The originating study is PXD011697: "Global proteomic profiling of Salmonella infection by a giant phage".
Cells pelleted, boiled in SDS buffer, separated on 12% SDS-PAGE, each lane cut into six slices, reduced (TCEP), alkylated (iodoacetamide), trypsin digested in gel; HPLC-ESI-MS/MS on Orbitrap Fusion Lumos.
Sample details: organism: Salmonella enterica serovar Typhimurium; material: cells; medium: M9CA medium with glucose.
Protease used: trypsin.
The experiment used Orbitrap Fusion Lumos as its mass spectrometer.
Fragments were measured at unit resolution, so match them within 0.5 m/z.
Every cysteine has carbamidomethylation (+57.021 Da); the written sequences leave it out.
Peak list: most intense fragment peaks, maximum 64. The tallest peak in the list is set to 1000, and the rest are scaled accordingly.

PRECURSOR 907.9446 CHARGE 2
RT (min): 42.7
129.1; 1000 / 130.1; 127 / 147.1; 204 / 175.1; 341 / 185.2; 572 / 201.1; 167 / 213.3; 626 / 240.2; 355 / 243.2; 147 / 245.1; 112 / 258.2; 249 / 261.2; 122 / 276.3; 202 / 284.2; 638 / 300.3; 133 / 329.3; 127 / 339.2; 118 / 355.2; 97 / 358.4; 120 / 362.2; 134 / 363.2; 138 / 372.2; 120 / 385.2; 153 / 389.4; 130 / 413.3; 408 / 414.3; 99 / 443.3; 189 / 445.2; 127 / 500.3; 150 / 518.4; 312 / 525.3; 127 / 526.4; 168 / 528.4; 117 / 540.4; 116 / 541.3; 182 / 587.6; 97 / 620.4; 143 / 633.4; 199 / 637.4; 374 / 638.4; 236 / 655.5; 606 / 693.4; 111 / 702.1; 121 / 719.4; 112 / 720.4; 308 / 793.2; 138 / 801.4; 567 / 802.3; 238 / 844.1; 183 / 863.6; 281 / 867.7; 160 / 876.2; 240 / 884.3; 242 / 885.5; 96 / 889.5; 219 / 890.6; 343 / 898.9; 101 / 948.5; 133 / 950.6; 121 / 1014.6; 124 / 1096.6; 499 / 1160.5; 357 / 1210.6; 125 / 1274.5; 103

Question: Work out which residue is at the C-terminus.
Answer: Lysine, K.

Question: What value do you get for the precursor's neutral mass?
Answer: 1813.875 Da; that is (m/z − 1.00728) times 2.

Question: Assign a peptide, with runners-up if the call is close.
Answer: LVAEKNPDM[+15.9949]PADELEK [confident]

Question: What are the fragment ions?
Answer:
147.1: y1
276.3: y2
389.4: y3
518.4: y4
633.4: y5
801.4: y7
948.5: y8
1160.5: y10
1274.5: y11
702.1: y12^2
213.3: b2
284.2: b3
413.3: b4
541.3: b5
655.5: b6
1014.6: b9
129.1: y1-18
258.2: y2-18
500.3: y4-18
637.4: b6-18
185.2: a2
898.9: precursor-18^2
414.3: b4 iso1
802.3: y7 iso1

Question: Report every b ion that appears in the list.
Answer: b2, b3, b4, b5, b6 and b9.

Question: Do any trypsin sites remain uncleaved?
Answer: 1 altogether: after K5.

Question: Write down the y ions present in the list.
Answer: y1, y2, y3, y4, y5, y7, y8, y10, y11 and y12.

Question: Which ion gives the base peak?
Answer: It is y1-18 at m/z 129.1: the last residue (K), charge 1+ after loss of water.